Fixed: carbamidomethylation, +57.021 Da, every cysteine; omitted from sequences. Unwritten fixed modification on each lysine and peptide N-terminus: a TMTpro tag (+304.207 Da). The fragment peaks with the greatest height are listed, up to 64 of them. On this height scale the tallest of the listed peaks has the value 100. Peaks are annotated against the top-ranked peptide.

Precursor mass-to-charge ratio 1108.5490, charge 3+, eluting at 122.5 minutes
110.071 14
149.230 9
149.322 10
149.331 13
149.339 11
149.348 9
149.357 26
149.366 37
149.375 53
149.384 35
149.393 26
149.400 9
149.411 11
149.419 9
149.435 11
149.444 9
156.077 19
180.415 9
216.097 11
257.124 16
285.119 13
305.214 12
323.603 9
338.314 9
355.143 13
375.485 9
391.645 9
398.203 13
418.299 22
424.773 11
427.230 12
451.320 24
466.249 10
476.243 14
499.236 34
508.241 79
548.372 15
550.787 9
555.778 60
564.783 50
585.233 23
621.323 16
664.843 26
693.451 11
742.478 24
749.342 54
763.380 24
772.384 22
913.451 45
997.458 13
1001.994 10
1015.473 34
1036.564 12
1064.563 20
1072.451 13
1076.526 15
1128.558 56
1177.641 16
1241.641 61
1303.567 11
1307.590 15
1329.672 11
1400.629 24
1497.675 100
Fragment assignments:
156.077 y1
257.124 y2
427.230 y4
913.451 y8
1303.567 y11
1400.629 y12
1497.675 y13
749.342 y13^2+
418.299 b1
1015.473 b6
1128.558 b7
1241.641 b8
997.458 b6-H2O
1064.563 b7-CH4SO
1177.641 b8-CH4SO
355.143 internal PPC
585.233 internal PPCTE
110.071 imm. H
305.214 whole tag
Proposed peptides:
1. ISM[Oxidation]M[Oxidation]DTLLSQSVALPPCTEPNFQGLTH [high, 90%]
Mods: oxidation on M3 and oxidation on M4 | Error: +1.3 ppm | Explained intensity: 39% | Bonds covered: 11 of 26 | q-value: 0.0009 | From protein: Uncharacterized protein C1orf50 (C1orf50, Q9BV19) | Residues: 173-199 | Precursor neutral mass: 3322.625 Da | Order not fixed by the main ion series: S2-T6, S9-L14, C17-E19, P20-Q23, G24-L25

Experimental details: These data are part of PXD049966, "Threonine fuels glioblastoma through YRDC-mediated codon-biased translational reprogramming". Sampled organism(s): Homo sapiens. Cell pellets lysed in NP-40 buffer with protease and phosphatase inhibitors; 50 µg protein trypsin-digested, TMTpro labelled, fractionated, and analysed on an Orbitrap Fusion Lumos with MS2 acquisition. Sample details: strain: GSC456; material: glioblastoma stem cells; health: glioblastoma; fraction: 04. For digestion, trypsin was used. Recorded with HCD fragmentation (instrument: Orbitrap Fusion Lumos).